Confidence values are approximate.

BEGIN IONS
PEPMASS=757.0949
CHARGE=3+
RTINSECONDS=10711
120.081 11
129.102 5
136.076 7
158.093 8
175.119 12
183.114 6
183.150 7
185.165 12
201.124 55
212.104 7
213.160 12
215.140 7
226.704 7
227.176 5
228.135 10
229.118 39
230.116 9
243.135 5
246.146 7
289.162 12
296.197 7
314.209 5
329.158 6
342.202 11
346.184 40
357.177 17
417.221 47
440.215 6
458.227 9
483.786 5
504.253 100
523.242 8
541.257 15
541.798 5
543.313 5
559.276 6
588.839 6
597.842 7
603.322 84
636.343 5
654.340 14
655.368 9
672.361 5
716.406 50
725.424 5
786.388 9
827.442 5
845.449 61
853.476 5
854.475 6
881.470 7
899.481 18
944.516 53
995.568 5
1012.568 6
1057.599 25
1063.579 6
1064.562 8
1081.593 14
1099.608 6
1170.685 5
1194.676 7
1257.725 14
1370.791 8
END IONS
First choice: DLQTTLNILSILVELVSAGGGR (prob. 0.99)
Modified residues: none; Elemental formula: C99H173N27O33; Calculated mass: 2268.2689 Da; Precursor error: -2.7 ppm; Share of listed intensity explained: 85%; From protein: Cytosolic carboxypeptidase 1 (AGTPBP1, Q9UPW5); Location: 79-100; Observed mass: 2268.263 Da
Fragment assignments: {"y(6)": 504.25, "y(7)": 603.32, "y(9)": 845.45, "a(2)": 201.12, "y(10)": 944.52, "y(8)": 716.41, "y(5)": 417.22, "y(4)": 346.18, "b(2)": 229.12, "y(11)": 1057.60, "b(8)": 899.48, "b(3)": 357.18, "b(5)-H2O": 541.26, "b(10)-H2O": 1081.59, "y(13)": 1257.73, "b(6)-H2O": 654.34, "y(1)": 175.12, "internal-LV": 213.16, "internal-LV-CO": 185.17, "y(3)": 289.16, "internal-LVE": 342.20, "internal-LN": 228.14, "b(4)": 458.23, "internal-QT": 230.12, "y(14)": 1370.79, "y(1)-NH3": 158.09, "b(8)-H2O": 881.47, "internal-QT-H2O": 212.10, "internal-ILS-H2O": 296.20, "b(11)-H2O": 1194.68, "internal-TL": 215.14, "y(4)-NH3": 329.16, "b(9)": 1012.57, "b(5)": 559.28, "b(4)-H2O": 440.22, "b(10)": 1099.61, "internal-EL": 243.14, "b(6)": 672.36, "internal-IL": 227.18, "y(9)-H2O": 827.44, "y(12)": 1170.69, "internal-ILS": 314.21}

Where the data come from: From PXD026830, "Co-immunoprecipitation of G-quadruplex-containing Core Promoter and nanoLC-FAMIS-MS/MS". Sample organism: Homo sapiens. The protease used was trypsin. Data were collected with HCD fragmentation on Orbitrap Exploris 480.